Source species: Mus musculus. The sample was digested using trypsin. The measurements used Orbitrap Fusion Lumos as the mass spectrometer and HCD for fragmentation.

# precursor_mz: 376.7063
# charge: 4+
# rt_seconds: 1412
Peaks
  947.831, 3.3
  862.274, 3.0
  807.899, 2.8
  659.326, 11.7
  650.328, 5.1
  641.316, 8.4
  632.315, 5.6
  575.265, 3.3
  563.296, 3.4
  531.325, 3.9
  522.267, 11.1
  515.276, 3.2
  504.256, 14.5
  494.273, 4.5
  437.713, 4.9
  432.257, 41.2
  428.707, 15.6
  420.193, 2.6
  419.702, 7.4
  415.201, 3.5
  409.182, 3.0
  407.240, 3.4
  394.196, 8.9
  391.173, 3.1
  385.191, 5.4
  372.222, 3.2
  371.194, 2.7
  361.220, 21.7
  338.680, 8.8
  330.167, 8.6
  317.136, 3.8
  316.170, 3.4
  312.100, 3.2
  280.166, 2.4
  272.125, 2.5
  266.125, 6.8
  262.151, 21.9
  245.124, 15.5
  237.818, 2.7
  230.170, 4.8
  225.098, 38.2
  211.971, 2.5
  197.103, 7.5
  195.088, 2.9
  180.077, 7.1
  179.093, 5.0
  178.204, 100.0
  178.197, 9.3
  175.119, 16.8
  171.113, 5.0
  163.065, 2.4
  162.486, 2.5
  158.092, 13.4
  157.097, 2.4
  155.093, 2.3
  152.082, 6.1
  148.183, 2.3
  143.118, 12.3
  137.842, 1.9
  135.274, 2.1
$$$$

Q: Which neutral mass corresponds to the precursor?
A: By the relation M = (m/z − 1.00728) × 4, M is 1502.796 Da.

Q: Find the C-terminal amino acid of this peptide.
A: Arginine (R)

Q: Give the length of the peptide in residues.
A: It contains 14 residues.

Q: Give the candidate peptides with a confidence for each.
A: HSPSIHQSVVAVSR - very strong, 99%

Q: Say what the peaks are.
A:
mz,ion
143.118,int. VA-CO
158.092,y1-NH3
171.113,int. VA
175.119,y1
197.103,a2
225.098,b2
245.124,y2-NH3
262.151,y2
266.125,int. HQ
272.125,int. SPS
330.167,b6++
361.220,y3
385.191,b7-H2O++
391.173,b4-H2O
394.196,b7++
409.182,b4
428.707,b8-H2O++
432.257,y4
437.713,b8++
494.273,a5
504.256,b5-H2O
522.267,b5
531.325,y5
563.296,b11-H2O++
641.316,b6-H2O
650.328,int. PSIHQS
659.326,b6

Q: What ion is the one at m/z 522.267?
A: m/z 522.267 is identified as b5, representing the first 5 residues (HSPSI), charge 1+.

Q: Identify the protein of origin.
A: Glycogen debranching enzyme (Agl, F8VPN4), residues 735 to 748.